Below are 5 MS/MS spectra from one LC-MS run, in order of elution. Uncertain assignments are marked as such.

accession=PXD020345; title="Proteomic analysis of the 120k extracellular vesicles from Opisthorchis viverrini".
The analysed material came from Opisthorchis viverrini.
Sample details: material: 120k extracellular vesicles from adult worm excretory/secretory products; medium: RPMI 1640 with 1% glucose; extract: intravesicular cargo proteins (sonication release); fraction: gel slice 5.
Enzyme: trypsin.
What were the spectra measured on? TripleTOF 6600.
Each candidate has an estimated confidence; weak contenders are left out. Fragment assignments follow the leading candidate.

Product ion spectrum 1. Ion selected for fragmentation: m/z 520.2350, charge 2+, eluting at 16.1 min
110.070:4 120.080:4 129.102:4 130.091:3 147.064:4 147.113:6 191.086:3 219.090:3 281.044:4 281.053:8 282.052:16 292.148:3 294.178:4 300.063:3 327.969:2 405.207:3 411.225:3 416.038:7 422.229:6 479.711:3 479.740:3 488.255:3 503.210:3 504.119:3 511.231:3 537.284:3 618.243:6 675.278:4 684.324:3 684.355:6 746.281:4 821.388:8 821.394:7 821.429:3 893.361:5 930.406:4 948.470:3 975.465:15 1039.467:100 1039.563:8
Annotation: y1 +K 147.11; y2 +F 294.18; y3 +Q 422.23; y4 +D 537.28; y5 +F 684.32; y6 +H 821.39; b4 503.21; b5 +D 618.24; b6 +Q 746.28; b7 +F 893.36; y1-H2O 129.10; y1-NH3 130.09; y3-NH3 405.21; a2 191.09; prec-H2O++ 511.23; prec 1039.47; immonium H 110.07; immonium F 120.08
Best candidate: M(+15.99)AHFDQFK
How sure: 98%

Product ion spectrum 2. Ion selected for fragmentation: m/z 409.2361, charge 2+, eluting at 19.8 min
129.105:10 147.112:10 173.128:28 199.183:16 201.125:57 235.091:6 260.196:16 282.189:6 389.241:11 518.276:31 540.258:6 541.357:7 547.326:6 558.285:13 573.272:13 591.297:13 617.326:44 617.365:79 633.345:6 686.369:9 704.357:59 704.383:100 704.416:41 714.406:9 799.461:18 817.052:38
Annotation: y1 +K 147.11; y2 +L 260.20; y3 +E 389.24; y4 +E 518.28; y5 +V 617.37; y6 +S 704.38; b2 +IS 201.13; b5 +VEE 558.29; y1-H2O 129.11; y6-H2O 686.37; b3-H2O 282.19; b5-H2O 540.26; a2 173.13
Best candidate: ISVEELK
How sure: 45%
Lower-ranked matches: LSVEEIK 45%

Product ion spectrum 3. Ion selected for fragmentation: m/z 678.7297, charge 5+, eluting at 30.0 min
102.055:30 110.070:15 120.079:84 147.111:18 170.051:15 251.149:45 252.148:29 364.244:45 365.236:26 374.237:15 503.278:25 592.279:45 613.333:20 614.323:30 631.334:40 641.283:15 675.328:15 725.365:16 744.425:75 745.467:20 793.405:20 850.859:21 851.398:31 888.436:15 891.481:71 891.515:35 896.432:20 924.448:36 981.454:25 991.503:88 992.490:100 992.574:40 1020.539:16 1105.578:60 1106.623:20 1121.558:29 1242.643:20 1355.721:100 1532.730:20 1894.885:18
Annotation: nothing assigned
Best candidate: no confident match

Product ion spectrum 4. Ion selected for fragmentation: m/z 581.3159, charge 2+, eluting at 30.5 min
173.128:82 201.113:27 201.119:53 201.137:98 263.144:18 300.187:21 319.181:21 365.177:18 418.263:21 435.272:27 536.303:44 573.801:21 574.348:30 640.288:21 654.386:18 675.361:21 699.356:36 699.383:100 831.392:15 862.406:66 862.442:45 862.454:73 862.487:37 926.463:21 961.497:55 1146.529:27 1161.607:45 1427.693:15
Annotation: y3 +FIR 435.27; y4 +T 536.30; y5 +Y 699.38; y6 +Y 862.44; y7 +V 961.50; b2 +SL 201.12; b3 +V 300.19; a2 173.13; prec 1161.61
Best candidate: SLVYYTFIR
How sure: 95%

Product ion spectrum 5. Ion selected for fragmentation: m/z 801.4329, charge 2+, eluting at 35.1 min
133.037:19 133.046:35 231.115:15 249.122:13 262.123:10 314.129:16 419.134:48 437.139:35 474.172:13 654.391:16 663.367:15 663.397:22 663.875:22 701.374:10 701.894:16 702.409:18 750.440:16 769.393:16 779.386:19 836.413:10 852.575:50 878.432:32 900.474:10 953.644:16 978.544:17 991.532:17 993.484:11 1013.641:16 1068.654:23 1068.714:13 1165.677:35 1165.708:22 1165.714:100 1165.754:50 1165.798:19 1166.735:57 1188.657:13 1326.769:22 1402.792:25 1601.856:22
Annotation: y8 852.58; y9 +T 953.64; y10 +D 1068.65; y11 +P 1165.71; y12++ +C(+57.02) 663.37; b3 +EFC(+57.02) 437.14; y12-H2O++ 654.39; b3-H2O 419.13; a2 249.12; prec 1601.86; PDT internal 314.13; y12++ isotope 663.88; y11 isotope 1166.74
Best candidate: EFC(+57.02)PDTPIILVGLK
How sure: 90%